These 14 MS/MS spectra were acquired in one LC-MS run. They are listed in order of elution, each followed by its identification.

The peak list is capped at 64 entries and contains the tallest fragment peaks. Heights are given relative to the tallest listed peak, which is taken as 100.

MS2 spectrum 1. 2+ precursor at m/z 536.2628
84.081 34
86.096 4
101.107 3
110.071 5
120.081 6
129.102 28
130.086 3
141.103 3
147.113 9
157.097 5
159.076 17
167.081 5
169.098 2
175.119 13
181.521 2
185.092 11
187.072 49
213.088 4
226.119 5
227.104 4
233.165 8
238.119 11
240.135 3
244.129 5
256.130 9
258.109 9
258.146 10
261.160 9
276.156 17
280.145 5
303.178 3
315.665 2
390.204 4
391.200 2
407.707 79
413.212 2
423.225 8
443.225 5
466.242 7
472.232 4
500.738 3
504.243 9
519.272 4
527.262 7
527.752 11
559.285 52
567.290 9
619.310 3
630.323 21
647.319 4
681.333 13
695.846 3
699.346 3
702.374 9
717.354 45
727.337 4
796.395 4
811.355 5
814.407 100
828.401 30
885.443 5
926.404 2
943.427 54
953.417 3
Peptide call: KDFNTYGAR (0.99)
Elemental formula: C47H70N14O15
Calculated monoisotopic mass: 1070.5145 Da
Intensity explained: 25%
Protein's organism: Toxoplasma gondii
Marked peaks: 175.119 = y1 | 303.178 = y3 | 466.242 = y4 | 567.290 = y5 | 681.333 = y6 | 828.401 = y7 | 943.427 = y8 | 244.129 = b2 | 391.200 = b3 | 926.404 = y8-NH3 | 226.119 = b2-H2O | 227.104 = b2-NH3 | 101.107 = a1 | 527.262 = prec-H2O(2+) | 527.752 = prec-NH3(2+) | 84.081 = immonium K-NH3 | 120.081 = immonium F

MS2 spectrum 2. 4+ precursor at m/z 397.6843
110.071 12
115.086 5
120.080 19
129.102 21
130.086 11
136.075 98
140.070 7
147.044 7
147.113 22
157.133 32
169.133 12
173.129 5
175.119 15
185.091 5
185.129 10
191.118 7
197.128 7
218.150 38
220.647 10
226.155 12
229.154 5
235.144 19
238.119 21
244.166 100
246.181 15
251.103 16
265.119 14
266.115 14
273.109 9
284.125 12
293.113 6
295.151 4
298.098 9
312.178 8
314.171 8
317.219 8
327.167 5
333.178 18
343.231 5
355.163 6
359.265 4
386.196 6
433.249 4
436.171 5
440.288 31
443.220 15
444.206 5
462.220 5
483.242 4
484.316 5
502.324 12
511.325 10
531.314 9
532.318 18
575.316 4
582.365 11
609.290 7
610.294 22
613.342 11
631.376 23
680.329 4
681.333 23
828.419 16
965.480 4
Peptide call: ALDYC[+57.0215]HSQGIMHR (0.99)
Elemental formula: C66H102N22O20S2
Calculated monoisotopic mass: 1586.7082 Da
Intensity explained: 24%
Protein's organism: Toxoplasma gondii
Marked peaks: 175.119 = y1 | 312.178 = y2 | 443.220 = y3 | 828.419 = y7 | 965.480 = y8 | 483.242 = y8(2+) | 185.129 = b2 | 295.151 = y2-NH3 | 157.133 = a2 | 110.071 = immonium H | 136.075 = immonium Y

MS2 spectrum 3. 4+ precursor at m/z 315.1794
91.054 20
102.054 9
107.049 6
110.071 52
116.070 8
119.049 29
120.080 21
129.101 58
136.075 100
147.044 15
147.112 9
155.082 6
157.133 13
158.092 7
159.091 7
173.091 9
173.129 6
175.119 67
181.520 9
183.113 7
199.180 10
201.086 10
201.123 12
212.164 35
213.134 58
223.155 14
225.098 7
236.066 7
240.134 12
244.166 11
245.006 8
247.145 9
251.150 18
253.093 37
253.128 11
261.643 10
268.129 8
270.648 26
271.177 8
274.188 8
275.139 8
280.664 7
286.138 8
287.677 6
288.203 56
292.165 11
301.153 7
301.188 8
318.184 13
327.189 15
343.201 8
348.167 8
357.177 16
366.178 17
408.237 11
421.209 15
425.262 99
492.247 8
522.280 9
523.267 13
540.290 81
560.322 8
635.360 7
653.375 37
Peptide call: YKEAILDHIR (0.99)
Elemental formula: C57H92N16O16
Calculated monoisotopic mass: 1256.6877 Da
Intensity explained: 66%
Protein's organism: Toxoplasma gondii
Marked peaks: 175.119 = y1 | 288.203 = y2 | 425.262 = y3 | 213.134 = y3(2+) | 540.290 = y4 | 270.648 = y4(2+) | 653.375 = y5 | 327.189 = y5(2+) | 292.165 = b2 | 421.209 = b3 | 492.247 = b4 | 158.092 = y1-NH3 | 271.177 = y2-NH3 | 408.237 = y3-NH3 | 522.280 = y4-H2O | 523.267 = y4-NH3 | 261.643 = y4-H2O(2+) | 635.360 = y5-H2O | 318.184 = y5-H2O(2+) | 275.139 = b2-NH3 | 173.091 = int EA-CO | 201.086 = int EA | 223.155 = int HI-CO | 225.098 = int DH-CO | 251.150 = int HI | 253.093 = int DH | 366.178 = int LDH | 102.054 = immonium E | 110.071 = immonium H | 136.075 = immonium Y

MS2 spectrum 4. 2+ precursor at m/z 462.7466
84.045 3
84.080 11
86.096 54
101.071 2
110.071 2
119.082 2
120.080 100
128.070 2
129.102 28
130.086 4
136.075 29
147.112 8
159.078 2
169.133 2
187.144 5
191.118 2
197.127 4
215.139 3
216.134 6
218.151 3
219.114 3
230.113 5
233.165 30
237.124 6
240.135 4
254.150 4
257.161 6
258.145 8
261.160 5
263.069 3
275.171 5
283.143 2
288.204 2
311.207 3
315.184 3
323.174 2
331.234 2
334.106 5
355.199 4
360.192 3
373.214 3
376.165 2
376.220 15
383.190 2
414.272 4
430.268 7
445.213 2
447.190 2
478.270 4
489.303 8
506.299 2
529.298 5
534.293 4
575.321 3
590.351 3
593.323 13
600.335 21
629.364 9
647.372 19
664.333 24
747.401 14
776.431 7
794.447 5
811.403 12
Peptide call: LFADM[+15.9949]LAK (0.99)
Elemental formula: C42H69N9O12S
Calculated monoisotopic mass: 923.4786 Da
Intensity explained: 61%
Protein's organism: Toxoplasma gondii
Marked peaks: 147.112 = y1 | 218.151 = y2 | 331.234 = y3 | 478.270 = y4 | 664.333 = y6 | 811.403 = y7 | 261.160 = b2 | 129.102 = y1-H2O | 130.086 = y1-NH3 | 414.272 = y4-CH4SO | 529.298 = y5-CH4SO | 600.335 = y6-CH4SO | 747.401 = y7-CH4SO | 233.165 = a2 | 191.118 = int FA-CO | 219.114 = int FA | 263.069 = int DM[+15.9949] | 334.106 = int ADM[+15.9949] | 447.190 = int ADM[+15.9949]L | 84.080 = immonium K-NH3 | 86.096 = immonium L/I | 120.080 = immonium F

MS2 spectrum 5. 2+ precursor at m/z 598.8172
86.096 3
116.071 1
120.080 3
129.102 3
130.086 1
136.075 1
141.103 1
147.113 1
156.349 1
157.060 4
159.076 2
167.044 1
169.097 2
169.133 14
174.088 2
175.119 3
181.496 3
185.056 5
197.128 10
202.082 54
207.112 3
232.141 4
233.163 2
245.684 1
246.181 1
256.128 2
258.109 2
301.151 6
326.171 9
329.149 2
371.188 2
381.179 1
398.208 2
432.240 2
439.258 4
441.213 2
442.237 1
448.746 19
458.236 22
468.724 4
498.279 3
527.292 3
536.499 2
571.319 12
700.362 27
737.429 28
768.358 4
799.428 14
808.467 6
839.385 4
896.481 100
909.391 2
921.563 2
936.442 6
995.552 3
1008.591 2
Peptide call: SNVPVEIPEGR (0.99)
Elemental formula: C51H85N15O18
Calculated monoisotopic mass: 1195.6197 Da
Intensity explained: 76%
Protein's organism: Toxoplasma gondii
Marked peaks: 175.119 = y1 | 232.141 = y2 | 458.236 = y4 | 571.319 = y5 | 700.362 = y6 | 799.428 = y7 | 896.481 = y8 | 448.746 = y8(2+) | 995.552 = y9 | 498.279 = y9(2+) | 202.082 = b2 | 301.151 = b3 | 398.208 = b4 | 441.213 = y4-NH3 | 185.056 = b2-NH3 | 381.179 = b4-NH3 | 174.088 = a2 | 169.133 = int VP-CO | 197.128 = int VP | 326.171 = int PVE | 439.258 = int PVEI | 86.096 = immonium L/I

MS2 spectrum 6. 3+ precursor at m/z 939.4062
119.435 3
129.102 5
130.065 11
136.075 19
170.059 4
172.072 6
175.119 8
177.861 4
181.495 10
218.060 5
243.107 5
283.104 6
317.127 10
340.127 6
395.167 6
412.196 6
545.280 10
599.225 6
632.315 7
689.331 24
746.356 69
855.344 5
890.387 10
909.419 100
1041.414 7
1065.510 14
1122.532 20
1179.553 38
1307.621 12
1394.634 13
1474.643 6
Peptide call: GNAGGMQQQWGSGYSQGGGVYGGSGGQQR (0.90)
Elemental formula: C115H170N40O42S
Calculated monoisotopic mass: 2815.2117 Da
Intensity explained: 85%
Protein's organism: Toxoplasma gondii
Marked peaks: 175.119 = y1 | 545.280 = y5 | 632.315 = y6 | 689.331 = y7 | 746.356 = y8 | 909.419 = y9 | 1065.510 = y11 | 1122.532 = y12 | 1179.553 = y13 | 1307.621 = y14 | 1394.634 = y15 | 172.072 = b2 | 243.107 = b3 | 283.104 = b4-NH3 | 340.127 = b5-NH3 | 599.225 = b7-NH3 | 855.344 = b9-NH3 | 1041.414 = b10-NH3 | 317.127 = int GMQ | 136.075 = immonium Y

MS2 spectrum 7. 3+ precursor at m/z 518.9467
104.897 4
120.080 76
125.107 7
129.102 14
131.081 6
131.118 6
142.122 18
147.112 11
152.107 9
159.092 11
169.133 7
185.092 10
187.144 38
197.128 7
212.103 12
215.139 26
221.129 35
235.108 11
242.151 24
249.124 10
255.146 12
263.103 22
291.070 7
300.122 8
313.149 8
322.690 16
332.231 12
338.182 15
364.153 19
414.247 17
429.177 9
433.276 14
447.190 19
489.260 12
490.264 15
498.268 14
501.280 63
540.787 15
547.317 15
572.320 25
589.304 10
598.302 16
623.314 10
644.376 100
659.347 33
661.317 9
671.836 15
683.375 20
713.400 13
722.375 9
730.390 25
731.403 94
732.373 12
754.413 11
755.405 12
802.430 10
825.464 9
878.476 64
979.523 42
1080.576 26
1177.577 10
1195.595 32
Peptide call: LQLAGAEAAASASAAPR (0.99)
Elemental formula: C65H111N21O23
Calculated monoisotopic mass: 1553.8162 Da
Intensity explained: 26%
Protein's organism: Toxoplasma gondii
Marked peaks: 414.247 = y4 | 501.280 = y5 | 572.320 = y6 | 659.347 = y7 | 730.390 = y8 | 242.151 = b2 | 683.375 = b7 | 754.413 = b8 | 255.146 = y2-NH3 | 878.476 = b10-H2O | 1195.595 = b14-NH3

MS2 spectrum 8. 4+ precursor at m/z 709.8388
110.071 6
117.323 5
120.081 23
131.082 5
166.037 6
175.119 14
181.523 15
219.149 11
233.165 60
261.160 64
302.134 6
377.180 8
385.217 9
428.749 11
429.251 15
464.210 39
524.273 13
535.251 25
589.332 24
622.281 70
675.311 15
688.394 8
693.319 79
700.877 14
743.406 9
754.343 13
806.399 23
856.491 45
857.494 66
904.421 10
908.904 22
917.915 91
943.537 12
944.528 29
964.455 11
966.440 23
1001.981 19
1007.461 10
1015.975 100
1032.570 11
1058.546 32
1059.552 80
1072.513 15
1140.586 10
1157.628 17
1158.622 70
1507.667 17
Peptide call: LPGHSGSVNDVC[+57.0215]FHPTEPVIASASSDR (0.90)
Elemental formula: C120H186N36O42S
Calculated monoisotopic mass: 2835.3246 Da
Intensity explained: 48%
Protein's organism: Toxoplasma gondii
Marked peaks: 175.119 = y1 | 377.180 = y3 | 464.210 = y4 | 535.251 = y5 | 622.281 = y6 | 693.319 = y7 | 806.399 = y8 | 964.455 = b10 | 1507.667 = b14 | 754.343 = b14(2+) | 917.915 = b17(2+) | 966.440 = b18(2+) | 1015.975 = b19(2+) | 1072.513 = b20(2+) | 675.311 = y7-H2O | 908.904 = b17-H2O(2+) | 1007.461 = b19-NH3(2+) | 524.273 = int PTEPV | 110.071 = immonium H | 120.081 = immonium F

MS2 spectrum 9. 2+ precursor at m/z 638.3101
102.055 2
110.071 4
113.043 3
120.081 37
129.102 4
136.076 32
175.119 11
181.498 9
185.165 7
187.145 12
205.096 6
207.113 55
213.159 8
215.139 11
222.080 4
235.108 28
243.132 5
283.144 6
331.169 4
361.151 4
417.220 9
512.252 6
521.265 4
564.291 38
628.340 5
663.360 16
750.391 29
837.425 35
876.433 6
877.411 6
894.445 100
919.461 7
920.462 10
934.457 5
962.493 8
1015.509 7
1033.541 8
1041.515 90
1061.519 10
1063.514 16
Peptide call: AYFGSSVFQNR (0.99)
Elemental formula: C58H82N16O17
Calculated monoisotopic mass: 1274.6044 Da
Intensity explained: 76%
Protein's organism: Toxoplasma gondii
Marked peaks: 175.119 = y1 | 417.220 = y3 | 564.291 = y4 | 663.360 = y5 | 750.391 = y6 | 837.425 = y7 | 894.445 = y8 | 1041.515 = y9 | 521.265 = y9(2+) | 235.108 = b2 | 876.433 = y8-H2O | 877.411 = y8-NH3 | 512.252 = y9-H2O(2+) | 207.113 = a2 | 205.096 = int FG | 120.081 = immonium F | 136.076 = immonium Y

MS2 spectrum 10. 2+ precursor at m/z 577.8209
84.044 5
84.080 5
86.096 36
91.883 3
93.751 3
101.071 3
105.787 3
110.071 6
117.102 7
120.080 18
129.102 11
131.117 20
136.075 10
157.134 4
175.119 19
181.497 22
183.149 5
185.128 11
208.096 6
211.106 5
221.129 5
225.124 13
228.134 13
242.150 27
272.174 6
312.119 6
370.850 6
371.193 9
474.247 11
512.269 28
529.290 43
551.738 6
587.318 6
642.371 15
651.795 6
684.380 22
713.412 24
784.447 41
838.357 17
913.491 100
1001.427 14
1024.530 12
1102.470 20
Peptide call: LQEAALPAWR (0.99)
Elemental formula: C53H83N15O14
Calculated monoisotopic mass: 1153.6244 Da
Intensity explained: 60%
Protein's organism: Toxoplasma gondii
Marked peaks: 175.119 = y1 | 529.290 = y4 | 642.371 = y5 | 713.412 = y6 | 784.447 = y7 | 913.491 = y8 | 242.150 = b2 | 371.193 = b3 | 512.269 = y4-NH3 | 1024.530 = y9-NH3 | 225.124 = b2-NH3 | 157.134 = int AL-CO | 185.128 = int AL | 84.044 = immonium E-H2O | 86.096 = immonium L/I | 101.071 = immonium Q

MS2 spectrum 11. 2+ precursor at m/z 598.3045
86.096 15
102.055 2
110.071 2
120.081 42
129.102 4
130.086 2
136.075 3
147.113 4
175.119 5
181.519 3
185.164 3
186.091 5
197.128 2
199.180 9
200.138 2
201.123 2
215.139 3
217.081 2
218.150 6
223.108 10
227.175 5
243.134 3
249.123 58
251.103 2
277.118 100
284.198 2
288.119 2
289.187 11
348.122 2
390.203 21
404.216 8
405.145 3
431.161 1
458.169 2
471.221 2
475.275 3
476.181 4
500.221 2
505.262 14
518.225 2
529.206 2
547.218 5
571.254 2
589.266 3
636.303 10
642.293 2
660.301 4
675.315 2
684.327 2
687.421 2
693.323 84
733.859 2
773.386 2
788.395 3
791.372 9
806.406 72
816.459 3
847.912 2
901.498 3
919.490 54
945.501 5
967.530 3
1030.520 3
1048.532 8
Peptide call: FEILGMTDAAK (0.99)
Elemental formula: C53H86N12O17S
Calculated monoisotopic mass: 1194.5955 Da
Intensity explained: 85%
Protein's organism: Toxoplasma gondii
Marked peaks: 147.113 = y1 | 218.150 = y2 | 289.187 = y3 | 404.216 = y4 | 505.262 = y5 | 636.303 = y6 | 693.323 = y7 | 806.406 = y8 | 919.490 = y9 | 1048.532 = y10 | 277.118 = b2 | 390.203 = b3 | 129.102 = y1-H2O | 130.086 = y1-NH3 | 200.138 = y2-H2O | 201.123 = y2-NH3 | 675.315 = y7-H2O | 788.395 = y8-H2O | 1030.520 = y10-H2O | 249.123 = a2 | 199.180 = int IL-CO | 215.139 = int EI-CO | 217.081 = int TD | 227.175 = int IL | 243.134 = int EI | 284.198 = int ILG | 288.119 = int TDA | 348.122 = int MTD | 405.145 = int GMTD | 86.096 = immonium L/I | 102.055 = immonium E | 120.081 = immonium F

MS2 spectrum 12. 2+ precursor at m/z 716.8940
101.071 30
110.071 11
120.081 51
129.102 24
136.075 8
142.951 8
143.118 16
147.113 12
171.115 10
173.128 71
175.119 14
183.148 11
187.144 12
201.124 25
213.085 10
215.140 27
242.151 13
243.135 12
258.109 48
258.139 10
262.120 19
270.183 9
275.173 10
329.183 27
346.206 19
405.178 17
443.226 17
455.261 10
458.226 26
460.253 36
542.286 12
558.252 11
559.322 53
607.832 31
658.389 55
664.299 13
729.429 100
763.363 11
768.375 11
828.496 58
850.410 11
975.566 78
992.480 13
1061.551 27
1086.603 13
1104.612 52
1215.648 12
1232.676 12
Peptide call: SLQEFVAVVNAQK (0.99)
Elemental formula: C64H105N17O20
Calculated monoisotopic mass: 1431.7722 Da
Intensity explained: 78%
Protein's organism: Toxoplasma gondii
Marked peaks: 147.113 = y1 | 275.173 = y2 | 346.206 = y3 | 460.253 = y4 | 559.322 = y5 | 658.389 = y6 | 729.429 = y7 | 828.496 = y8 | 975.566 = y9 | 1104.612 = y10 | 1232.676 = y11 | 201.124 = b2 | 329.183 = b3 | 458.226 = b4 | 129.102 = y1-H2O | 443.226 = y4-NH3 | 1086.603 = y10-H2O | 1215.648 = y11-NH3 | 607.832 = y11-H2O(2+) | 173.128 = a2 | 143.118 = int VA-CO | 171.115 = int VA | 242.151 = int LQ | 258.109 = int QE | 270.183 = int VAV | 405.178 = int QEF | 101.071 = immonium Q | 120.081 = immonium F

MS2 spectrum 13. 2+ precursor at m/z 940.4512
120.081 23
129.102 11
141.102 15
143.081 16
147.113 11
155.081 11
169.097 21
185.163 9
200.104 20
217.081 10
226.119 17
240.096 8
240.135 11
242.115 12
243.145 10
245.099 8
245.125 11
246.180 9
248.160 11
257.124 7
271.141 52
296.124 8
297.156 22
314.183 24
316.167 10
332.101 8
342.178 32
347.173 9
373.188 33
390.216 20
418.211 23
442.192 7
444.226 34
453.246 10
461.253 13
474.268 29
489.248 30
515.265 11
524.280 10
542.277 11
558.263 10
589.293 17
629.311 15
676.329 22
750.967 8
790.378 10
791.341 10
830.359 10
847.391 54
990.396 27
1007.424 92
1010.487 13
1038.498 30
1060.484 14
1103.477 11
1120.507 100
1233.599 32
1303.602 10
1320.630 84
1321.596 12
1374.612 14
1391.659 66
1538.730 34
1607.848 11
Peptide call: AAAGAFASLLC[+57.0215]GNSDNNVK (0.98)
Elemental formula: C78H126N24O28S
Calculated monoisotopic mass: 1878.8894 Da
Intensity explained: 69%
Marked peaks: 147.113 = y1 | 246.180 = y2 | 474.268 = y4 | 589.293 = y5 | 676.329 = y6 | 790.378 = y7 | 847.391 = y8 | 1007.424 = y9 | 1120.507 = y10 | 1233.599 = y11 | 1320.630 = y12 | 1391.659 = y13 | 1538.730 = y14 | 143.081 = b2 | 271.141 = b4 | 342.178 = b5 | 489.248 = b6 | 129.102 = y1-H2O | 830.359 = y8-NH3 | 990.396 = y9-NH3 | 1103.477 = y10-NH3 | 1303.602 = y12-NH3 | 542.277 = b7-H2O | 629.311 = b8-H2O | 243.145 = a4 | 314.183 = a5 | 461.253 = a6 | 200.104 = int AAG | 332.101 = int C[+57.0215]GN | 347.173 = int AGAF | 444.226 = int LLC[+57.0215]G | 120.081 = immonium F

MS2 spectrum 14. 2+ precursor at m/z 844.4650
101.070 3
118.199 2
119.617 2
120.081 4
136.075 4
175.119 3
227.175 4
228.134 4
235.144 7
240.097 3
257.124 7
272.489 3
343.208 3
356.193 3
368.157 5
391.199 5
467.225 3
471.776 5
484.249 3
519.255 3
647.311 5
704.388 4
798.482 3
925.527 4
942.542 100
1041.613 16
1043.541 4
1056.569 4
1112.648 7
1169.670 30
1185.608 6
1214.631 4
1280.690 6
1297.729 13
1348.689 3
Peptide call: YVQQGAVPPAEILFR (0.90)
Elemental formula: C79H122N20O21
Calculated monoisotopic mass: 1686.9093 Da
Intensity explained: 83%
Protein's organism: Toxoplasma gondii
Marked peaks: 175.119 = y1 | 942.542 = y8 | 471.776 = y8(2+) | 1041.613 = y9 | 1112.648 = y10 | 1169.670 = y11 | 1297.729 = y12 | 391.199 = b3 | 519.255 = b4 | 647.311 = b6 | 925.527 = y8-NH3 | 1280.690 = y12-NH3 | 704.388 = y13-H2O(2+) | 235.144 = a2 | 227.175 = int IL | 228.134 = int VQ | 257.124 = int QQ | 356.193 = int VQQ | 101.070 = immonium Q | 120.081 = immonium F | 136.075 = immonium Y

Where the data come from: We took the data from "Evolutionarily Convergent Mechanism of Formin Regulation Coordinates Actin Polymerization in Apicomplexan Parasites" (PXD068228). organism=Toxoplasma gondii ME49. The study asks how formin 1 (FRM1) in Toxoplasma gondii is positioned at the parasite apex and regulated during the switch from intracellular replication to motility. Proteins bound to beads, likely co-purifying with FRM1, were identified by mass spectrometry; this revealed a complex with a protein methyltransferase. Recorded for this sample: strain: ME49; extract: in-gel tryptic digest. Proteins were digested with trypsin. Source instrument: Orbitrap Eclipse.